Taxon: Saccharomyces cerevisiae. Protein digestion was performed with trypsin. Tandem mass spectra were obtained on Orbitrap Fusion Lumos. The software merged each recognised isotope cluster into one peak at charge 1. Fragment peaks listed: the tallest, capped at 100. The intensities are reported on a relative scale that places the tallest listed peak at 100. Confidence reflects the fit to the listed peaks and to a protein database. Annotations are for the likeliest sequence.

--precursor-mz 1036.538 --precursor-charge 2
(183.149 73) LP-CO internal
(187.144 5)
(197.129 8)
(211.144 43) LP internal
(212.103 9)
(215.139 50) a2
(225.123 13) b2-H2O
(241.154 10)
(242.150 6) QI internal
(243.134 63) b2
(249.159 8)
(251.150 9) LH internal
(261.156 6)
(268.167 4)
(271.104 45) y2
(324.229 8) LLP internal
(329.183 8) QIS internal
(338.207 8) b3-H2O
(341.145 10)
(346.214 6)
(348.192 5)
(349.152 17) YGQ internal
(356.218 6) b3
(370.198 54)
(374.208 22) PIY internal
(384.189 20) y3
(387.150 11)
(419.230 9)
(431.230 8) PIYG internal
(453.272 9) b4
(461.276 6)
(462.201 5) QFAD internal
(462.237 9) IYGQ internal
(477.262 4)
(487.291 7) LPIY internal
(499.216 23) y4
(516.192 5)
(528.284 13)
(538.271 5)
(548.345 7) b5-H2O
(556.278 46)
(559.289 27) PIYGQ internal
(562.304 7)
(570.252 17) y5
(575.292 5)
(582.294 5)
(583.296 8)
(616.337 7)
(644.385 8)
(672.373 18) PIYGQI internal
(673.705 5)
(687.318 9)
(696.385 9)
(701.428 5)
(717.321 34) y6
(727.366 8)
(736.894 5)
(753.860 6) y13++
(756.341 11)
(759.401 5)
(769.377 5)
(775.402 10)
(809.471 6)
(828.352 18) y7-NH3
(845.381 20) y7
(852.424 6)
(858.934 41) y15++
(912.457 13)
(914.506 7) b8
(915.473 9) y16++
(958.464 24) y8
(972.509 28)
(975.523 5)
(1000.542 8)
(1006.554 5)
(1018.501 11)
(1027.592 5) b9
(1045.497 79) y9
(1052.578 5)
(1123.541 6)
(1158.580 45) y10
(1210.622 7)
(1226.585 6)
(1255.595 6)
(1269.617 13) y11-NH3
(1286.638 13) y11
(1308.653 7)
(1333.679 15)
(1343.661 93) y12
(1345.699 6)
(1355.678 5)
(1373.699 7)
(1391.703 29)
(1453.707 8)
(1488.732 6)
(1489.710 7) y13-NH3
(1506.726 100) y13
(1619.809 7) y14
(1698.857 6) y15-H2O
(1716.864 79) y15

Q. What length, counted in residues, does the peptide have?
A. A total of 18 residues.

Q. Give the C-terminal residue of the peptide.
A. That is aspartate (D).

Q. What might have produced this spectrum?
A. ELLPIYGQISLQFADLHD
Confidence: high, 99%

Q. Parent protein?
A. Acetyl-CoA carboxylase (ACC1, Q00955), residues 2081 to 2098.